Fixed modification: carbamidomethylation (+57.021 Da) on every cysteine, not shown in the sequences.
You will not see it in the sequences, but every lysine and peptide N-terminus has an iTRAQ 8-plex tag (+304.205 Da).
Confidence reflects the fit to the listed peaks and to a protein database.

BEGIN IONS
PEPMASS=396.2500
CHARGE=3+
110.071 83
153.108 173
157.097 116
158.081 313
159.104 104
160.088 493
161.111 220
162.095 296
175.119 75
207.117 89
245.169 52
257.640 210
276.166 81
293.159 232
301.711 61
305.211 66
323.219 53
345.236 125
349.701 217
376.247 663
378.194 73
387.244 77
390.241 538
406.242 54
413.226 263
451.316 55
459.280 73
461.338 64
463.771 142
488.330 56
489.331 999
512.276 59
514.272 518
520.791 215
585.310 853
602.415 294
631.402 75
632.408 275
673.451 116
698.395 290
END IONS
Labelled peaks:
m/z 175.12: y1
m/z 276.17: y2
m/z 413.23: y3
m/z 207.12: y3++
m/z 514.27: y4
m/z 257.64: y4++
m/z 585.31: y5
m/z 293.16: y5++
m/z 698.40: y6
m/z 349.70: y6++
m/z 406.24: y7++
m/z 376.25: b1
m/z 489.33: b2
m/z 602.42: b3
m/z 673.45: b4
m/z 461.34: a2
m/z 390.24: precursor-H2O+++
m/z 110.07: H immonium
m/z 305.21: whole tag
Interpretation: ALLATHTR
Posterior probability: 90%
PTMs: only the fixed ones; Chemical formula: C45[13C]7H91N16[15N]O14; Calculated monoisotopic mass: 1185.7137 Da; Precursor error: +12.2 ppm; Protein: DNA/RNA-binding domain-containing protein (PHATRDRAFT_bd1730, B7S4B3); Position in protein: 283-290; Organism: Phaeodactylum tricornutum; Order taken from the database: none

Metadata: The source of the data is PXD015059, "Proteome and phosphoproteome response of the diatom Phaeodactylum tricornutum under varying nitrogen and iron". The sample was sourced from Phaeodactylum tricornutum. Conditions of this sample: material: cells. Protease: trypsin. Acquisition instrument: LTQ Orbitrap Velos.